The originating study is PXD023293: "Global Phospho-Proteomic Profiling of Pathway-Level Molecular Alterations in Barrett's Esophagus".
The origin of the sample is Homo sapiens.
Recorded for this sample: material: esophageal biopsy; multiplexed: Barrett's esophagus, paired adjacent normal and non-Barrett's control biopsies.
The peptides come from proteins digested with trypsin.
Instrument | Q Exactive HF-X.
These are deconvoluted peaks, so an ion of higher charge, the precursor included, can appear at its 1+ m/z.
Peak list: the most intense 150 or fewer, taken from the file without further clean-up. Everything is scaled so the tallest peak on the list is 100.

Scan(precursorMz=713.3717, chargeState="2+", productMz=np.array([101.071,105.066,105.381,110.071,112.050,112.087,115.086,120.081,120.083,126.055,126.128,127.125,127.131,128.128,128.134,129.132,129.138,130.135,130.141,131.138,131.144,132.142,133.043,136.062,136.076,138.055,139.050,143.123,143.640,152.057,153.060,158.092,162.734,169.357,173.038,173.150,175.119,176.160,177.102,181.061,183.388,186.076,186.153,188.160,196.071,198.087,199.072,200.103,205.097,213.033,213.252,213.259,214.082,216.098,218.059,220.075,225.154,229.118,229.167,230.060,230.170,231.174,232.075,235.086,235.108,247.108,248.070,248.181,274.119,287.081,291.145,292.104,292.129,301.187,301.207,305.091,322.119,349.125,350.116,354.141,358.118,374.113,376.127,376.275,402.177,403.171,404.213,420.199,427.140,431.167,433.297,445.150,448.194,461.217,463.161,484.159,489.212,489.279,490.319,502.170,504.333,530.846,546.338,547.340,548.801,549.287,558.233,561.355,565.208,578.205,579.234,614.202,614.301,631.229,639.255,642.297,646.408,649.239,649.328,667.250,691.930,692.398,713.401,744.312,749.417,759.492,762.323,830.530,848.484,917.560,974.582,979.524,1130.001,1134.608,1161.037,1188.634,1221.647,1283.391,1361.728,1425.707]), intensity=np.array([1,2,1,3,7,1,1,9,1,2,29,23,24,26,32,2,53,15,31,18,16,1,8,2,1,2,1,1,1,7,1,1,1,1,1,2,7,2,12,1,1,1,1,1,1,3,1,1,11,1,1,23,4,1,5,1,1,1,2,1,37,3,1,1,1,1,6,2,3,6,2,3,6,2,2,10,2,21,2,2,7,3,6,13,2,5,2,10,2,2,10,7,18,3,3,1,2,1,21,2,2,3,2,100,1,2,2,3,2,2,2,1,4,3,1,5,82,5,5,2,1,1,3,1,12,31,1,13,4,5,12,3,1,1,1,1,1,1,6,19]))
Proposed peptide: GFSC[Carbamidomethyl]GSAIVGGGK[TMT6plex]
ID confidence: 99%
Close rivals: n/a
Mods: carbamidomethylation on C4 and a TMT 6/10/11-plex tag on K13 | Calculated mass: 1424.7285 Da | Mass error: +0.3 ppm | Cleavages seen: 11 of 12 | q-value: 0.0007 | Protein match: Keratin, type II cytoskeletal 4 (KRT4, P19013) | Position in protein: 14-26 | Taxon: Homo sapiens | Neutral mass: 1424.729 Da | Order not shown by the fragments: G1-F2
Marked peaks: 120.081 = Imm-F; 126.128 = reporter; 127.125 = reporter; 127.131 = reporter; 128.128 = reporter; 128.134 = reporter; 129.132 = reporter; 129.138 = reporter; 130.135 = reporter; 130.141 = reporter; 131.138 = reporter; 131.144 = reporter; 132.142 = reporter iso1; 133.043 = Imm-C(cam); 177.102 = a2; 198.087 = int. GSA-H2O; 205.097 = b2; 216.098 = int. GSA; 218.059 = int. C[Carbamidomethyl]G; 220.075 = int. SC[Carbamidomethyl]-CO; 230.060 = int. SC[Carbamidomethyl]-H2O; 230.170 = intact tag; 231.174 = intact tag iso1; 235.108 = int. FS; 248.070 = int. SC[Carbamidomethyl]; 274.119 = b3-H2O; 287.081 = int. SC[Carbamidomethyl]G-H2O; 292.129 = b3; 305.091 = int. SC[Carbamidomethyl]G; 376.127 = int. C[Carbamidomethyl]GSA; 376.275 = y1; 433.297 = y2; 490.319 = y3; 547.340 = y4; 578.205 = b6-H2O; 639.255 = a7; 646.408 = y5; 649.239 = b7-H2O; 667.250 = b7; 759.492 = y6; 762.323 = b8-H2O; 830.530 = y7; 917.560 = y8; 974.582 = y9; 1134.608 = y10; 1221.647 = y11